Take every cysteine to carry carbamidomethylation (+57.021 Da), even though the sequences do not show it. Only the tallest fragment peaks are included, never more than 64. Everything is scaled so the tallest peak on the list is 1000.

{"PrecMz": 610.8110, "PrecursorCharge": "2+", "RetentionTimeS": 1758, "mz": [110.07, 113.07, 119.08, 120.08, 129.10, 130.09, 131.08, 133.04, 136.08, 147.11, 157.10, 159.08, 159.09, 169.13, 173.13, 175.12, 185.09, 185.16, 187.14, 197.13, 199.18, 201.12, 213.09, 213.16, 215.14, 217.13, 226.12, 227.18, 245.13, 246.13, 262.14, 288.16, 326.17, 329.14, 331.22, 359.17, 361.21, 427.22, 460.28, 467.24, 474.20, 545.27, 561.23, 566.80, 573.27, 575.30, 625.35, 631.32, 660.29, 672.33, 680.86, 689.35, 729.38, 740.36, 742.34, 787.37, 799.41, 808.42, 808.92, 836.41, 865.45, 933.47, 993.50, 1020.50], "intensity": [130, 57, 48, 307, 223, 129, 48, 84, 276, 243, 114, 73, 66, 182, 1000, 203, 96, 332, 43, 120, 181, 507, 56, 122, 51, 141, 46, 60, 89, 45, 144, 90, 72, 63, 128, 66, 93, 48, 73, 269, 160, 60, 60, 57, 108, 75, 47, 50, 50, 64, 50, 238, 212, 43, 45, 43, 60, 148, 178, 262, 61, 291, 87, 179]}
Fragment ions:
y1	147.11
y2	262.14
y3	361.21
y4	460.28
y5	575.30
y6	689.35
y7	836.41
y8	933.47
y8 2+	467.24
y9	1020.50
b2	201.12
b3	288.16
y1-H2O	129.10
y1-NH3	130.09
a2	173.13
SP-CO internal	157.10
SP internal	185.09
PF-CO internal	217.13
PF internal	245.13
NDV internal	329.14
PFN internal	359.17
PFND internal	474.20
PFNDV internal	573.27
PFNDVV internal	672.33
imm(F)	120.08
Best hit: SLSPFNDVVDK (prob. 99%)
Elemental formula: C54H85N13O19
Precursor mass error: -0.8 ppm
Intensity explained: 57%
Backbone bonds with an ion: 9 of 10
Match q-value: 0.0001
Protein match: E3 ubiquitin-protein ligase RNF213 (RNF213, Q63HN8)
Taxon: Homo sapiens
Order not shown by the fragments: S1-L2

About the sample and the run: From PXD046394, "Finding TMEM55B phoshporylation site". The sample originates from Homo sapiens. The protease used was trypsin. Which instrument and fragmentation? Orbitrap Fusion Lumos and HCD.